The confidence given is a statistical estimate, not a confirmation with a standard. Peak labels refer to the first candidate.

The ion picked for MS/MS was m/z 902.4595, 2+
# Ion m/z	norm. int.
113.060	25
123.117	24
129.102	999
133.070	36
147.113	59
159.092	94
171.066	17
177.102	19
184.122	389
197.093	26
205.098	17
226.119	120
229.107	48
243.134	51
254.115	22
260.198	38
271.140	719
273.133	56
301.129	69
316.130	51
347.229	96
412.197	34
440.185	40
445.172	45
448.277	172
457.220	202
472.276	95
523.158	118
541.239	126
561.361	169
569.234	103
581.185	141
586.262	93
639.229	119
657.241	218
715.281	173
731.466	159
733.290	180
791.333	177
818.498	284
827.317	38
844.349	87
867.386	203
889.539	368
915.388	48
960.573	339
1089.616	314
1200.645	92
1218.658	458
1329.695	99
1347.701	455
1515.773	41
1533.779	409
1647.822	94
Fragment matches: {"147.113": "y1 +K", "260.198": "y2 +L", "347.229": "y3 +S", "448.277": "y4 +T", "561.361": "y5 +L", "731.466": "y7 +GL", "818.498": "y8 +S", "889.539": "y9 +A", "960.573": "y10 +A", "1089.616": "y11 +E", "1218.658": "y12 +E", "1347.701": "y13 +E", "1533.779": "y14 +W", "1647.822": "y15 +N", "271.140": "b2 +[+57.0215]-VN", "457.220": "b3 +W", "586.262": "b4 +E", "844.349": "b6 +EE", "915.388": "b7 +A", "472.276": "y10-NH3++", "1200.645": "y12-H2O", "1329.695": "y13-H2O", "1515.773": "y14-H2O", "254.115": "b2-NH3", "569.234": "b4-NH3", "827.317": "b6-NH3", "129.102": "a1", "273.133": "int(NW-CO)", "301.129": "int(NW)", "316.130": "int(WE)", "445.172": "int(WEE)", "159.092": "W immonium"}
Suggested sequence: [+57.0215]-VNWEEEAASGLLTSLK (prob. 0.25)
Precursor neutral mass: 1802.904 Da

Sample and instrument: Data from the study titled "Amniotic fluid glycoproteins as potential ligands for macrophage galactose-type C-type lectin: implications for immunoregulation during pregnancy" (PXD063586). Sample from Homo sapiens. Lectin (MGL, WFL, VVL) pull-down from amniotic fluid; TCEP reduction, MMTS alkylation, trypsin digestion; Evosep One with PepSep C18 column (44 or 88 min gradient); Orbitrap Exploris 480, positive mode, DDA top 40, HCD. Recorded for this sample: material: amniotic fluid. Enzyme: trypsin. Acquisition was done on Orbitrap Exploris 480.